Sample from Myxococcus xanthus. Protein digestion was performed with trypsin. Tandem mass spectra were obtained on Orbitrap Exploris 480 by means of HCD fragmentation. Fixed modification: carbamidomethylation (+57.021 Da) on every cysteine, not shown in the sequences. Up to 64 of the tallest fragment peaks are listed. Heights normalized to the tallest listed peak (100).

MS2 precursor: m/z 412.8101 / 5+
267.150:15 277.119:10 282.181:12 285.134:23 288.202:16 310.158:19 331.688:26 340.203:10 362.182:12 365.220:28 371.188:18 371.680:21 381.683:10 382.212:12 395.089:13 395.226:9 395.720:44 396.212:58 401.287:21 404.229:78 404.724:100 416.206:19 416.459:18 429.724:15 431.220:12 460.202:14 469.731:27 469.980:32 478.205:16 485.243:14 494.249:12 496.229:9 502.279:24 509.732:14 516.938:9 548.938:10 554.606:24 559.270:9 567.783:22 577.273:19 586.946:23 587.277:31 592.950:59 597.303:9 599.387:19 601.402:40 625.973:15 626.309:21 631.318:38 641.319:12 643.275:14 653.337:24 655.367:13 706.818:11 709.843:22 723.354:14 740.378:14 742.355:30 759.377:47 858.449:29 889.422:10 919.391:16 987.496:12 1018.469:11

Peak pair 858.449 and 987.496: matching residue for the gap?
Taking the difference yields 129.047, in agreement with glutamate (E), residue mass 129.043.

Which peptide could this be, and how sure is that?
#1 AIVDDKHFFEVQEHFAK - 0.99

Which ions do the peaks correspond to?
365.220,y3
502.279,y4
631.318,y5
759.377,y6
858.449,y7
429.724,y7(2+)
987.496,y8
494.249,y8(2+)
567.783,y9(2+)
641.319,y10(2+)
709.843,y11(2+)
554.606,y13(3+)
592.950,y14(3+)
625.973,y15(3+)
485.243,y4-17
742.355,y6-17
371.188,y6-18(2+)
371.680,y6-17(2+)
559.270,y9-17(2+)
626.309,y15(3+) isotope

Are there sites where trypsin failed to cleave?
1, namely after K6.